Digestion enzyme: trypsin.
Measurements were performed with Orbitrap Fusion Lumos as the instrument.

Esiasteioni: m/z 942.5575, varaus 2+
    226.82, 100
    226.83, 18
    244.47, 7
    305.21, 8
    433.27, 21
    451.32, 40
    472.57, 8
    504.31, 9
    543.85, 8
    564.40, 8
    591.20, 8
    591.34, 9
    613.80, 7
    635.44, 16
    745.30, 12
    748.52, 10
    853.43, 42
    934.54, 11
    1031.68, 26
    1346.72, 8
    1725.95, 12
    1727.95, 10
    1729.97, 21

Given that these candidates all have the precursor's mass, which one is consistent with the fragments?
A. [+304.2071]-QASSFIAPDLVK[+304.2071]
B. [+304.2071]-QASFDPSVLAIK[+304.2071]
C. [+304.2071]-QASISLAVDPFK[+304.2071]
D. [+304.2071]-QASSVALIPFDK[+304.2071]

Option B: [+304.2071]-QASFDPSVLAIK[+304.2071]. Ion types: b and y; matched: 4 for A, 9 for B, 4 for C and 4 for D.

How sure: 99%
Fragment ions: [(853.43, "b5"), (451.32, "y1"), (1031.68, "y7"), (433.27, "b1"), (635.44, "y3"), (748.52, "y4"), (591.34, "b3"), (504.31, "b2"), (564.40, "y2"), (305.21, "tag ion")]